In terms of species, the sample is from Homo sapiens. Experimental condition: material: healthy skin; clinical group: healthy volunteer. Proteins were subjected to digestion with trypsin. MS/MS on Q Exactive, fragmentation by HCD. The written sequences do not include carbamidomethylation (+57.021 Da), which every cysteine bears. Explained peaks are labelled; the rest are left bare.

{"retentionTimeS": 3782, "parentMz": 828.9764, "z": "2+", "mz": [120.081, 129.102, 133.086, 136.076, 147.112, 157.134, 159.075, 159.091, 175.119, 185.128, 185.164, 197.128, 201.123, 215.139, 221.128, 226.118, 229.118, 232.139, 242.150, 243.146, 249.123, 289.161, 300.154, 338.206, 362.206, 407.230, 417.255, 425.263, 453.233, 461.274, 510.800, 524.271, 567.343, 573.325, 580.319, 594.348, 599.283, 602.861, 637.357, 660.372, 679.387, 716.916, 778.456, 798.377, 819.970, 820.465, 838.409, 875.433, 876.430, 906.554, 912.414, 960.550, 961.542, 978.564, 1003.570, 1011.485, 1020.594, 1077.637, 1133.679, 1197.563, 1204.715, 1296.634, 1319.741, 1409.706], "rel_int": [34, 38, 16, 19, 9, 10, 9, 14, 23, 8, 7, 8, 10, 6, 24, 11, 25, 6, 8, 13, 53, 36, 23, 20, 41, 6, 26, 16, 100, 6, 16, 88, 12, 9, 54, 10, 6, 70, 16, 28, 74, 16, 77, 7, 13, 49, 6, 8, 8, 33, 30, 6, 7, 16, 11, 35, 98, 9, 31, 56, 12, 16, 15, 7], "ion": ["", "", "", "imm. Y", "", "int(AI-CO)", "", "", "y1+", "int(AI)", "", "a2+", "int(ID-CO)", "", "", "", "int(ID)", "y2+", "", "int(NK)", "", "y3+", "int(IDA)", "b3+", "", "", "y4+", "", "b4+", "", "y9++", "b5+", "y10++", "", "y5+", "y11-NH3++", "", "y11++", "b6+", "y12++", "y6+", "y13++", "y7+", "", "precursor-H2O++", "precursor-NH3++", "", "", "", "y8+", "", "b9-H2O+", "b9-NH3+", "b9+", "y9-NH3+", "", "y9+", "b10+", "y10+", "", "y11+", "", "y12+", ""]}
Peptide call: (-17.03)-QIIDAINKVVYKGGR
How sure: near certain, 99%
Modified residues: cyclisation to pyroglutamate on the N-terminus
Theoretical neutral mass: 1655.9359 Da
Precursor mass error: +1.4 ppm
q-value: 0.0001
From protein: Collagen alpha-3(VI) chain (COL6A3, P12111)
Residues: 1701-1715
Taxon: Homo sapiens
Likely co-fragmented peptide: TFLVWVNEEDHLR [z=2] - 249.123 (b2+); 362.206 (b3+); 425.263 (y3+); 461.274 (b4+); 798.377 (y6+); 912.414 (y7+); 1011.485 (y8+); 1197.563 (y9+); 1296.634 (y10+); 1409.706 (y11+)